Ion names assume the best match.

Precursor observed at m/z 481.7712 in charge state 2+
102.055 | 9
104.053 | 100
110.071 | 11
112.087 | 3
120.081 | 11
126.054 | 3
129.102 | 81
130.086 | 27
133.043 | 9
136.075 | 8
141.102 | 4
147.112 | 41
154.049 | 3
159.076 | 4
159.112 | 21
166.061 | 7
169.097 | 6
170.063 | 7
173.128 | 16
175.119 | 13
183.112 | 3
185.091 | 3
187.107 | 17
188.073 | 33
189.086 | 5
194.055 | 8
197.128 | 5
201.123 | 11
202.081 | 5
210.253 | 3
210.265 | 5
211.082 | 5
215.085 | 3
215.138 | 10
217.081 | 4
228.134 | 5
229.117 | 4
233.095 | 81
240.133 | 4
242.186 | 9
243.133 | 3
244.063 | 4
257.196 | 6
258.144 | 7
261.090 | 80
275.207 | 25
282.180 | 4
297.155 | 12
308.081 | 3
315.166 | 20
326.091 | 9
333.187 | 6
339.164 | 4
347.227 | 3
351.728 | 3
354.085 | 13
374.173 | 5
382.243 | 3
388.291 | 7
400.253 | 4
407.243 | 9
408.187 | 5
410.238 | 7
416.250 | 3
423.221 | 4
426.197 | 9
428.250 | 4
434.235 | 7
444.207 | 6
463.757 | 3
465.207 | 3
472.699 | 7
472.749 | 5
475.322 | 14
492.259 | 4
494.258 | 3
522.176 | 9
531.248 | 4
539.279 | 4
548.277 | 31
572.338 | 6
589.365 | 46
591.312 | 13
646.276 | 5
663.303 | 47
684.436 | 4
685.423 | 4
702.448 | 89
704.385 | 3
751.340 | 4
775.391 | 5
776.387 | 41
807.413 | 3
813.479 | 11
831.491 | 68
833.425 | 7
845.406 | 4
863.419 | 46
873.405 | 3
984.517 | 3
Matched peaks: 102.06 imm. E, 104.05 imm. M, 129.10 y1-H2O+, 130.09 y1-NH3+, 147.11 y1+, 173.13 SL-CO internal, 183.11 SL-H2O internal, 201.12 SL internal, 202.08 NS internal, 215.14 EI-CO internal, 228.13 IN internal, 233.10 a2+, 242.19 LK internal, 243.13 EI internal, 257.20 y2-H2O+, 261.09 b2+, 275.21 y2+, 297.16 INS-H2O internal, 315.17 INS internal, 351.73 y6++, 374.17 b3+, 388.29 y3+, 407.24 y7-H2O++, 416.25 y7++, 428.25 INSL internal, 444.21 EINS internal, 475.32 y4+, 572.34 y5-NH3+, 589.37 y5+, 684.44 y6-H2O+, 685.42 y6-NH3+, 702.45 y6+, 813.48 y7-H2O+, 831.49 y7+
Best hit: MEINSLKK
Confidence in the match: 99%
Also possible: none found
PTMs: none
Calculated mass: 961.5267 Da
Explained intensity: 59%
Bond coverage: 7 of 7
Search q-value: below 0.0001
Order not shown by the fragments: none

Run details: The analysed material came from Actinia fragacea. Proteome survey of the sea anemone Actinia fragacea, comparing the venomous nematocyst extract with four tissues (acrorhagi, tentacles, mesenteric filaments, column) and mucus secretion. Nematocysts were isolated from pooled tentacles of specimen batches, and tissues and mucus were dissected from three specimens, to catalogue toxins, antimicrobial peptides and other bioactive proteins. Conditions of this sample: material: nematocysts; extract: SDT buffer protein extract, trypsin digest. Protease for the digest: trypsin. Instrument | Q Exactive HF.